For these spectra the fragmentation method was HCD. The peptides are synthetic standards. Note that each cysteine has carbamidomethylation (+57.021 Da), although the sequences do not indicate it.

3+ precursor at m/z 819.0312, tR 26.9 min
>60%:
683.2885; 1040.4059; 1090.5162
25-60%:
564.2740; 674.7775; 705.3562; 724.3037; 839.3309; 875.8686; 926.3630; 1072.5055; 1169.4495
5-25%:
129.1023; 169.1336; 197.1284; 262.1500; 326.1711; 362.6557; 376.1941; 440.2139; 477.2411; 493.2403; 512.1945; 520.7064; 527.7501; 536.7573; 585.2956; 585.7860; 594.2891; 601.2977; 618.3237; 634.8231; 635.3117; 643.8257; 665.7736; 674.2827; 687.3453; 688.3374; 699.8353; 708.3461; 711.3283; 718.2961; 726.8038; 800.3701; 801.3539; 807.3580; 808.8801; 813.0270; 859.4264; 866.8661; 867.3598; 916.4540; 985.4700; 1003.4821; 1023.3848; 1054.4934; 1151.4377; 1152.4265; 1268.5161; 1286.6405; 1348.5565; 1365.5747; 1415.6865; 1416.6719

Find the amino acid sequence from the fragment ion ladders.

The 3+ precursor at m/z 819.0312 corresponds to a neutral mass of 2454.072 Da.

Starting from water plus a proton (19.018), the y series reads from the C-terminus:
y2 262.1500: +243.1322 = a gap consistent with D + K, or R + S
y3 376.1941: +114.0441 = N
y4 477.2411: +101.0470 = T
y5 564.2740: +87.0329 = S
y6 724.3037: +160.0297 = C(+57.02)
y7 839.3309: +115.0272 = D
y8 926.3630: +87.0321 = S
y9 1040.4059: +114.0429 = N
y10 1169.4495: +129.0436 = E
y11 1268.5161: +99.0666 = V
y12 1365.5747: +97.0586 = P
Remainder from the last y ion to MH+: 1089.50 = a gap of unknown composition

b ladder, read from the N-terminal end, beginning with a proton (1.007):
b ion 618.3237: +617.3164 = a gap of unknown composition
b ion 705.3562: +87.0325 = S
b ion 859.4264: +154.0702 = a gap consistent with G + P
b ion 916.4540: +57.0276 = G
b ion 1003.4821: +87.0281 = S
b ion 1090.5162: +87.0341 = S
b ion 1286.6405: +196.1243 = a gap consistent with P + V
b ion 1415.6865: +129.0460 = E

That gives [617.3164 Da]S[154.0702 Da]GSSPVENSDCSTN[243.1322 Da]; these steps do not settle the rest.

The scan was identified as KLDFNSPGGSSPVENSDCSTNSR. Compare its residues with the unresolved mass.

- KLDFN: calculated 617.317, observed 617.3164
- PG: calculated 154.074, observed 154.0702
- SR: calculated 243.133, observed 243.1322
The whole peptide comes to 2454.072 Da, against 2454.072 measured.

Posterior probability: 99%
Fragment matches: 169.13 int. PV-CO, 197.13 int. PV, 262.15 y2+, 326.17 int. PVE, 362.66 y6++, 376.19 y3+, 440.21 int. PVEN, 477.24 y4+, 493.24 b10-H2O++, 512.19 y9-NH3++, 520.71 y9++, 536.76 b11-H2O++, 564.27 y5+, 594.29 b12++, 601.30 b5-NH3+, 618.32 b5+, 634.82 b13-H2O++, 635.31 b13-NH3++, 643.83 b13++, 674.28 y12-H2O++, 674.78 y12-NH3++, 683.29 y12++, 687.35 b6-H2O+, 699.84 b14-NH3++, 705.36 b6+, 708.35 b14++, 718.30 y13-NH3++, 724.30 y6+, 726.80 y13++, 800.37 b16-NH3++, 808.88 b16++, 813.03 p-H2O+++, 839.33 y7+, 859.43 b8+, 866.87 y17-H2O++, 867.36 y17-NH3++, 875.87 y17++, 916.45 b9+, 926.36 y8+, 985.47 b10-H2O+, 1003.48 b10+, 1023.38 y9-NH3+, 1040.41 y9+, 1072.51 b11-H2O+, 1090.52 b11+, 1151.44 y10-H2O+, 1152.43 y10-NH3+, 1169.45 y10+, 1268.52 y11+, 1286.64 b13+, 1365.57 y12+, 1415.69 b14+